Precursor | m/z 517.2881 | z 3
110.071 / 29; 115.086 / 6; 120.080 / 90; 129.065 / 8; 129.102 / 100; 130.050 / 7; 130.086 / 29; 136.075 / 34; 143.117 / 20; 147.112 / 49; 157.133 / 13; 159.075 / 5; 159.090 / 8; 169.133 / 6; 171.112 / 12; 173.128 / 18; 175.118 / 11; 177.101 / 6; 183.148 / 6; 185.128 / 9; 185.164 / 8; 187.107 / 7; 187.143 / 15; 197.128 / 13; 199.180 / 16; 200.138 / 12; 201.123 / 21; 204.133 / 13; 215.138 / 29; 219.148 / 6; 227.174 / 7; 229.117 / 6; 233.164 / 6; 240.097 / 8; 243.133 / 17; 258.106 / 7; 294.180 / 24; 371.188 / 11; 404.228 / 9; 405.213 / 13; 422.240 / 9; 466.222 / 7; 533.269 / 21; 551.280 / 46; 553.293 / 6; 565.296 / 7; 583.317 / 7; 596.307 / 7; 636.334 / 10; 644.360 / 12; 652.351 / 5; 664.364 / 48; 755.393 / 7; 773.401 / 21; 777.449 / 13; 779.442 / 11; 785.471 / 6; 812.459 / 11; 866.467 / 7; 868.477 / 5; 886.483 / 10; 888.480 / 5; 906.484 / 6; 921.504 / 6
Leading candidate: AKLTTEELIEQFK, 99%
Calculated mass: 1548.8399 Da | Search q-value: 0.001 | Neutral mass: 1548.842 Da
Assigned peaks:
y1+ +K	147.11
y2+ +F	294.18
y3+ +Q	422.24
y4+ +E	551.28
y5+ +I	664.36
y6+ +L	777.45
y7+ +E	906.48
b2+ +AK	200.14
b6+	644.36
b7+ +E	773.40
b8+ +L	886.48
y1-H2O+	129.10
y1-NH3+	130.09
y3-H2O+	404.23
y3-NH3+	405.21
y4-H2O+	533.27
y7-H2O+	888.48
b7-H2O+	755.39
b8-H2O+	868.48
internal LT-CO	187.14
internal LT-H2O	197.13
internal LI-CO	199.18
internal LT	215.14
internal LI	227.17
internal EQ-H2O	240.10
internal EL	243.13
internal EQ	258.11
internal IEQ	371.19
imm F	120.08

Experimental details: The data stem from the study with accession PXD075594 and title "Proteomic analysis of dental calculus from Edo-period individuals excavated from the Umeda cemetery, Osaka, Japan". Calculus (<10 mg) decalcified with EDTA (Tryps-IN protocol); EDTA supernatant and washed pellet fractions digested with trypsin and Lys-C, C18 StageTip cleanup; LC-MS/MS on Orbitrap Q Exactive Plus. The enzyme used for digestion was trypsin. The spectra come from Q Exactive Plus, and fragmentation was by HCD.